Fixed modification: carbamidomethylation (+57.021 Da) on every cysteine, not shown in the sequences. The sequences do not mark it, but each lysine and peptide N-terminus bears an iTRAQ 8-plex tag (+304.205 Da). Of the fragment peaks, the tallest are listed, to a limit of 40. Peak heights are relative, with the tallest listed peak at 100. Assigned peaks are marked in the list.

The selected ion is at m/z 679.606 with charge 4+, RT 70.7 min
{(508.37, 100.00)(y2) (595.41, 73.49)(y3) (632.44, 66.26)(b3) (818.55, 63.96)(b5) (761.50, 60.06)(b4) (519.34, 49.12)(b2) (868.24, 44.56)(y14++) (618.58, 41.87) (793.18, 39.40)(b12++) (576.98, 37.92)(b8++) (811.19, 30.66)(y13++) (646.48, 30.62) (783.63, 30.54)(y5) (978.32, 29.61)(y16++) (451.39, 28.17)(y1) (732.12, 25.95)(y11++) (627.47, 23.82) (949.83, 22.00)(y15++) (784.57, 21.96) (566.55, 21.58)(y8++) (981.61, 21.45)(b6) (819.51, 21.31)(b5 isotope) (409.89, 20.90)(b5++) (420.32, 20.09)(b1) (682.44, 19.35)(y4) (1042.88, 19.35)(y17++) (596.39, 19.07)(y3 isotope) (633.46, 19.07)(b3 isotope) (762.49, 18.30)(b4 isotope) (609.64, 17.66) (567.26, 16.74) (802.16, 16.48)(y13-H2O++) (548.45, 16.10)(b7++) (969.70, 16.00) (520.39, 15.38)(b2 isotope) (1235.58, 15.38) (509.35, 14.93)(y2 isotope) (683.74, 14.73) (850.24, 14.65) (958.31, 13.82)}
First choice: DVLEGYNGTIFAYGQTSSGK
P(correct): 99%
PTMs: only the fixed ones
Molecular formula: C107[13C]14H187N29[15N]2O39
Calculated mass: 2714.4013 Da
Explained intensity: 81%
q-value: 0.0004
Measured neutral mass: 2714.395 Da

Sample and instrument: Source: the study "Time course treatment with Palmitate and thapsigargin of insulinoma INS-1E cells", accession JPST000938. The sample analysed here came from Rattus rattus. Sample details: material: INS-1E insulinoma cells; strain: INS-1E. The digesting enzyme was trypsin. Mass spectrometer: LTQ Orbitrap Velos. Fragmentation method: CID. Fragment tolerance: 0.5 m/z.